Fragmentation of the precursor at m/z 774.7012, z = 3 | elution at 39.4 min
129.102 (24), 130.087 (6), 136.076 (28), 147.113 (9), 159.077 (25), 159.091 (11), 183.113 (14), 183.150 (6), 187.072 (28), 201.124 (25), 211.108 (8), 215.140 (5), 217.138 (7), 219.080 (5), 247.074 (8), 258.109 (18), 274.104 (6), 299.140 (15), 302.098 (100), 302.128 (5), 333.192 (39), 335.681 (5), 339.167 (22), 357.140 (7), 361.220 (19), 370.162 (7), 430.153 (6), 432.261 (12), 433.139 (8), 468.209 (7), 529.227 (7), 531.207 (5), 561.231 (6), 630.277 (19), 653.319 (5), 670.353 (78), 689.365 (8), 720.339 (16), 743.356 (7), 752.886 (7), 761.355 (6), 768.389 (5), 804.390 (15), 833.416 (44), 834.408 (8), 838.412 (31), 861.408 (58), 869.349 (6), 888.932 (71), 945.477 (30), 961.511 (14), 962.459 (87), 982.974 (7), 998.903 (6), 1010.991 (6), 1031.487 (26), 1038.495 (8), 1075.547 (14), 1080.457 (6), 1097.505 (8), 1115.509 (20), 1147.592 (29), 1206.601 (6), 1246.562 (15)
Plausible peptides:
1. DADMLTGDEQVWKEVQ(deam)ESLK - 90%
Modified residues: deamidation on Q16
Chemical formula: C99H156N24O38S
Precursor error: +3.6 ppm
Share of listed intensity explained: 38%
Cleavages seen: 9 of 19
Protein: Histone-lysine N-methyltransferase SMYD3 (SMYD3, Q9H7B4)
Protein positions: 272-291
Fragment assignments:
129.102 24 y1-18
130.087 6 y1-17
136.076 28 unassigned
147.113 9 y1
159.077 25 a2
159.091 11 immonium W
183.113 14 unassigned
183.150 6 unassigned
187.072 28 b2
201.124 25 unassigned
211.108 8 unassigned
215.140 5 unassigned
217.138 7 unassigned
219.080 5 unassigned
247.074 8 unassigned
258.109 18 unassigned
274.104 6 a3
299.140 15 unassigned
302.098 100 b3
302.128 5 unassigned
333.192 39 unassigned
335.681 5 unassigned
339.167 22 unassigned
357.140 7 unassigned
361.220 19 unassigned
370.162 7 unassigned
430.153 6 int GDEQ
432.261 12 unassigned
433.139 8 b4
468.209 7 unassigned
529.227 7 unassigned
531.207 5 unassigned
561.231 6 unassigned
630.277 19 unassigned
653.319 5 unassigned
670.353 78 unassigned
689.365 8 unassigned
720.339 16 unassigned
743.356 7 unassigned
752.886 7 unassigned
761.355 6 unassigned
768.389 5 unassigned
804.390 15 unassigned
833.416 44 y7
834.408 8 unassigned
838.412 31 y14(2+)
861.408 58 unassigned
869.349 6 unassigned
888.932 71 y15(2+)
945.477 30 y16(2+)
961.511 14 y8
962.459 87 unassigned
982.974 7 unassigned
998.903 6 unassigned
1010.991 6 y17(2+)
1031.487 26 unassigned
1038.495 8 unassigned
1075.547 14 unassigned
1080.457 6 unassigned
1097.505 8 unassigned
1115.509 20 unassigned
1147.592 29 y9
1206.601 6 unassigned
1246.562 15 unassigned

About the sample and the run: Sample source (organism): Homo sapiens. Peptides were produced with trypsin as the protease. Ion dissociation was performed by HCD.